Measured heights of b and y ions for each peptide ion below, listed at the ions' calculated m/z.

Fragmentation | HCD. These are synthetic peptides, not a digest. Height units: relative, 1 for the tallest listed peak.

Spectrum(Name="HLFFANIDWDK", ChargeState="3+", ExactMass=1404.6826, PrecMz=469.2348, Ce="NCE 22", productMz=[147.113, 251.150, 262.140, 308.666, 338.669, 398.219, 448.219, 545.287, 563.246, 616.324, 676.330, 730.367, 790.373], abundance=[0.277, 0.140, 0.136, 0.166, 0.106, 0.348, 0.653, 1.000, 0.992, 0.456, 0.364, 0.719, 0.426], ion=["y1", "b2", "y2", "b5^2", "y5^2", "b3", "y3", "b4", "y4", "b5", "y5", "b6", "y6"])

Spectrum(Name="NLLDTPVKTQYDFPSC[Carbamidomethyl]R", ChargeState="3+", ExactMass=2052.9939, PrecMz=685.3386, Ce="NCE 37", productMz=[175.119, 228.134, 260.121, 335.150, 341.218, 422.182, 456.245, 519.234, 557.293, 651.301, 666.303, 700.835, 749.361, 781.330, 799.885, 913.941, 944.393, 1072.452, 1173.499, 1301.594, 1400.663, 1497.715], abundance=[0.133, 0.438, 0.057, 0.039, 0.197, 0.103, 0.016, 0.576, 0.014, 0.190, 1.000, 0.019, 0.120, 0.204, 0.055, 0.021, 0.232, 0.196, 0.456, 0.167, 0.049, 0.044], ion=["y1", "b2", "y4^2", "y2", "b3", "y3", "b4", "y4", "b5", "y10^2", "y5", "y11^2", "y12^2", "y6", "y13^2", "y15^2", "y7", "y8", "y9", "y10", "y11", "y12"])

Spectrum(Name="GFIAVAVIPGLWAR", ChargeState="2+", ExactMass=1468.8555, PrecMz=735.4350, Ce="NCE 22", productMz=[175.119, 205.097, 246.156, 318.181, 389.218, 432.235, 488.287, 541.329, 545.319, 559.324, 576.848, 602.341, 633.390, 658.392, 699.394, 771.476, 812.478, 868.529, 911.546, 982.583, 1038.635, 1081.652, 1152.689], abundance=[0.014, 0.025, 0.018, 0.165, 0.298, 0.028, 0.312, 0.014, 0.027, 0.344, 0.006, 0.027, 0.007, 0.422, 1.000, 0.362, 0.486, 0.007, 0.471, 0.657, 0.011, 0.200, 0.114], ion=["y1", "b2", "y2", "b3", "b4", "y3", "b5", "y10^2", "y4", "b6", "y11^2", "y5", "y12^2", "b7", "y6", "b8", "y7", "b9", "y8", "y9", "b11", "y10", "y11"])

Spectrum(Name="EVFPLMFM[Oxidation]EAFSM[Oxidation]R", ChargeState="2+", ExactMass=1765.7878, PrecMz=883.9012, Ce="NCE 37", productMz=[175.119, 229.118, 409.186, 556.255, 627.292, 696.311, 756.334, 903.370, 1050.438, 1181.479, 1294.563], abundance=[0.398, 1.000, 0.193, 0.249, 0.282, 0.077, 0.262, 0.242, 0.313, 0.176, 0.053], ion=["y1", "b2", "y3", "y4", "y5", "y11^2", "y6", "y7", "y8", "y9", "y10"])

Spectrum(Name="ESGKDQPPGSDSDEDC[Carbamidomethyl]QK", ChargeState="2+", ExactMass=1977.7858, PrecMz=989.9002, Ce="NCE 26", productMz=[275.171, 402.198, 435.202, 517.225, 550.229, 645.284, 667.762, 679.272, 742.337, 794.299, 853.352, 881.331, 881.863, 896.411, 916.847, 925.379, 996.357, 1083.390, 1098.470, 1140.411, 1237.464, 1300.529, 1334.516, 1462.575, 1544.598, 1577.602, 1704.629], abundance=[0.021, 0.041, 0.132, 0.171, 0.041, 0.517, 0.052, 0.115, 0.070, 0.023, 0.054, 0.170, 0.085, 0.022, 0.031, 0.095, 0.051, 0.023, 0.067, 0.070, 0.231, 0.056, 1.000, 0.043, 0.056, 0.088, 0.022], ion=["y2", "b4", "y3", "b5", "y4", "b6", "y12^2", "y5", "b7", "y6", "y15^2", "y7", "y16^2", "b9", "b17^2", "y17^2", "y8", "y9", "b11", "y10", "y11", "b13", "y12", "y13", "b15", "y14", "b16"])

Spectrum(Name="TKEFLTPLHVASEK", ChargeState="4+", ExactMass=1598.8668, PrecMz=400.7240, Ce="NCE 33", productMz=[147.113, 230.150, 267.150, 276.155, 294.168, 310.176, 335.680, 359.193, 360.700, 363.187, 392.222, 434.225, 440.748, 442.247, 485.261, 491.272, 500.280, 506.261, 533.293, 534.298, 619.345, 619.351, 621.348, 670.352, 783.436, 880.489], abundance=[0.535, 0.220, 0.024, 0.126, 0.172, 0.039, 0.856, 0.219, 0.065, 0.353, 0.339, 0.849, 1.000, 0.060, 0.026, 0.267, 0.032, 0.475, 0.686, 0.163, 0.277, 0.277, 0.029, 0.952, 0.322, 0.065], ion=["y1", "b2", "y5^2", "y2", "y8^3", "b5^2", "y6^2", "b3", "b6^2", "y3", "y7^2", "y4", "y8^2", "b12^3", "b13^3", "y9^2", "y13^3", "b4", "y5", "b9^2", "b5", "b11^2", "y11^2", "y6", "y7", "y8"])

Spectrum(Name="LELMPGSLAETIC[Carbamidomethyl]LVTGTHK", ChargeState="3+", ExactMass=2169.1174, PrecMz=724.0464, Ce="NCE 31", productMz=[147.113, 243.134, 284.172, 356.218, 442.241, 458.239, 487.258, 543.289, 642.357, 665.345, 755.441, 765.403, 793.914, 842.440, 907.961, 915.472, 964.503, 1028.556, 1129.603, 1258.646, 1329.683], abundance=[0.032, 0.491, 0.018, 0.411, 0.045, 0.029, 0.032, 0.082, 0.049, 0.018, 0.052, 0.018, 0.024, 1.000, 0.157, 0.104, 0.034, 0.065, 0.065, 0.041, 0.055], ion=["y1", "b2", "y2", "b3", "y4", "y8^2", "b4", "y5", "y6", "y12^2", "y7", "y14^2", "y15^2", "y16^2", "y17^2", "y8", "y18^2", "y9", "y10", "y11", "y12"])

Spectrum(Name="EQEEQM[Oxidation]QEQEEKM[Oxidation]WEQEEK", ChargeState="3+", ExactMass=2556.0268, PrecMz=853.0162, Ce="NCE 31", productMz=[147.113, 258.108, 276.155, 387.151, 405.198, 533.257, 562.258, 626.779, 644.252, 662.299, 691.301, 755.330, 791.288, 819.851, 848.378, 883.881, 919.346, 957.398, 995.414, 1021.427, 1085.949, 1123.509, 1150.470, 1252.551, 1381.594], abundance=[0.221, 0.792, 0.425, 0.335, 0.219, 0.400, 0.242, 0.217, 0.135, 0.346, 0.297, 0.486, 0.143, 0.555, 0.564, 0.552, 0.058, 1.000, 0.356, 0.444, 0.466, 0.156, 0.628, 0.141, 0.044], ion=["y1", "b2", "y2", "b3", "y3", "y4", "y8^2", "y9^2", "b5", "y5", "y10^2", "y11^2", "b6", "y12^2", "y6", "y13^2", "b7", "y14^2", "y7", "y15^2", "y16^2", "y8", "y17^2", "y9", "y10"])

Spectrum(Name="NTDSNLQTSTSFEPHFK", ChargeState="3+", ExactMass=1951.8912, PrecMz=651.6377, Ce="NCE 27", productMz=[147.113, 216.098, 294.181, 331.125, 402.706, 431.240, 446.222, 496.745, 528.293, 532.200, 540.261, 590.785, 645.284, 654.815, 657.336, 711.357, 768.378, 773.342, 804.404, 811.894, 869.408, 891.436, 919.931, 992.484, 1079.516, 1180.563, 1308.622], abundance=[0.153, 0.606, 0.176, 0.031, 0.032, 0.056, 0.137, 0.183, 1.000, 0.142, 0.056, 0.209, 0.179, 0.118, 0.297, 0.167, 0.050, 0.041, 0.519, 0.276, 0.575, 0.822, 0.059, 0.587, 0.715, 0.889, 0.179], ion=["y1", "b2", "y2", "b3", "y6^2", "y3", "y7^2", "y8^2", "y4", "b5", "y9^2", "y10^2", "b6", "y11^2", "y5", "y12^2", "y13^2", "b7", "y6", "y14^2", "y15^2", "y7", "y16^2", "y8", "y9", "y10", "y11"])

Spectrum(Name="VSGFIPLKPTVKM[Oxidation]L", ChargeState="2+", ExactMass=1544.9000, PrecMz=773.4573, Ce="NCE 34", productMz=[132.102, 187.108, 244.129, 279.137, 391.198, 407.232, 416.752, 504.282, 506.301, 521.820, 578.362, 601.334, 607.348, 680.407, 704.401, 707.910, 714.419, 723.923, 832.496, 842.513, 945.580, 1040.614, 1042.633, 1139.682, 1155.717, 1267.777, 1359.807], abundance=[0.011, 0.302, 0.431, 0.352, 0.712, 0.238, 0.026, 0.132, 0.047, 0.203, 0.040, 0.035, 0.013, 0.015, 0.648, 0.024, 0.017, 0.018, 0.150, 0.015, 0.051, 0.027, 1.000, 0.044, 0.073, 0.076, 0.018], ion=["y1", "b2", "b3", "y2", "b4", "y3", "y7^2", "b5", "y4", "y9^2", "y10^2", "b6", "y5", "y12^2", "y6", "b13^2", "b7", "y13^2", "y7", "b8", "y8", "b10", "y9", "b11", "y10", "b12", "y12"])

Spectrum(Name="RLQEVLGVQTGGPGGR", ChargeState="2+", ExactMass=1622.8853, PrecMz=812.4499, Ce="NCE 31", productMz=[175.119, 270.192, 386.215, 443.230, 443.236, 500.258, 527.294, 601.305, 626.362, 729.364, 739.446, 796.468, 885.454, 895.536, 998.538, 1023.595, 1097.606, 1124.642, 1181.664, 1226.649, 1238.685, 1354.707, 1449.781, 1467.791], abundance=[0.860, 0.081, 0.298, 0.120, 0.120, 0.364, 1.000, 0.355, 0.401, 0.145, 0.640, 0.337, 0.722, 0.771, 0.757, 0.596, 0.916, 0.346, 0.561, 0.312, 0.828, 0.159, 0.182, 0.673], ion=["y1", "b2", "y4", "y10^2", "y5", "y6", "b4", "y7", "b5", "y8", "b6", "b7", "y10", "b8", "y11", "b9", "y12", "b10", "b11", "y13", "b12", "y14", "b15", "y15"])

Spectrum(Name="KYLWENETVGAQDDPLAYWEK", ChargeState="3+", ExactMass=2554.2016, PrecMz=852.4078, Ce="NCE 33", productMz=[147.113, 276.155, 405.250, 453.740, 462.235, 532.756, 591.329, 625.298, 696.335, 720.372, 809.419, 834.414, 906.472, 963.457, 1021.499, 1047.494, 1064.505, 1136.526, 1163.573, 1220.595, 1291.632, 1392.643], abundance=[0.415, 0.132, 0.121, 0.110, 0.691, 0.085, 0.215, 0.519, 0.479, 0.208, 0.190, 0.188, 1.000, 0.323, 0.313, 0.131, 0.343, 0.397, 0.197, 0.174, 0.183, 0.217], ion=["y1", "y2", "b3", "y7^2", "y3", "b8^2", "b4", "y4", "y5", "b5", "y6", "b6", "y7", "b7", "y8", "b18^2", "b8", "y9", "b9", "b10", "b11", "y12"])

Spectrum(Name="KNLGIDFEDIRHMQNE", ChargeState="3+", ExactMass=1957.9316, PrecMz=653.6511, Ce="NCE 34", productMz=[148.060, 243.145, 262.103, 356.229, 390.162, 407.685, 413.251, 459.240, 464.227, 521.202, 521.740, 526.335, 586.262, 641.362, 651.346, 658.261, 659.796, 717.309, 719.875, 773.851, 785.396, 788.430, 802.362, 814.362, 849.425, 858.904, 906.446, 915.926, 917.473, 927.447, 1032.500, 1042.474, 1171.516], abundance=[1.000, 0.498, 0.970, 0.431, 0.236, 0.025, 0.148, 0.018, 0.327, 0.105, 0.064, 0.248, 0.111, 0.498, 0.164, 0.186, 0.205, 0.179, 0.457, 0.062, 0.483, 0.093, 0.351, 0.303, 0.237, 0.212, 0.053, 0.167, 0.034, 0.310, 0.216, 0.259, 0.139], ion=["y1", "b2", "y2", "b3", "y3", "y6^2", "b4", "b8^2", "y7^2", "y4", "y8^2", "b5", "y9^2", "b6", "b11^2", "y5", "y10^2", "y11^2", "b12^2", "y12^2", "b13^2", "b7", "y13^2", "y6", "b14^2", "y14^2", "b15^2", "y15^2", "b8", "y7", "b9", "y8", "y9"])

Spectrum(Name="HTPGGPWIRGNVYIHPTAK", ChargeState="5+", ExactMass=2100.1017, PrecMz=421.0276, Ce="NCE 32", productMz=[147.113, 197.098, 208.629, 218.150, 225.608, 239.114, 274.135, 277.157, 277.158, 319.198, 333.700, 336.167, 393.188, 415.232, 416.250, 450.210, 456.930, 518.956, 550.298, 551.307, 553.309, 570.314, 628.349, 666.393, 684.891, 777.931, 829.457, 1099.589], abundance=[0.226, 0.013, 0.142, 0.199, 0.015, 1.000, 0.059, 0.156, 0.156, 0.174, 0.012, 0.018, 0.223, 0.038, 0.711, 0.481, 0.133, 0.115, 0.091, 0.038, 0.179, 0.040, 0.106, 0.115, 0.044, 0.040, 0.066, 0.063], ion=["y1", "b4^2", "y4^2", "y2", "b5^2", "b2", "b6^2", "y7^3", "y5^2", "y3", "y6^2", "b3", "b4", "y7^2", "y4", "b5", "y12^3", "y13^3", "y10^2", "y14^3", "y5", "y15^3", "y11^2", "y6", "y12^2", "y13^2", "y7", "y10"])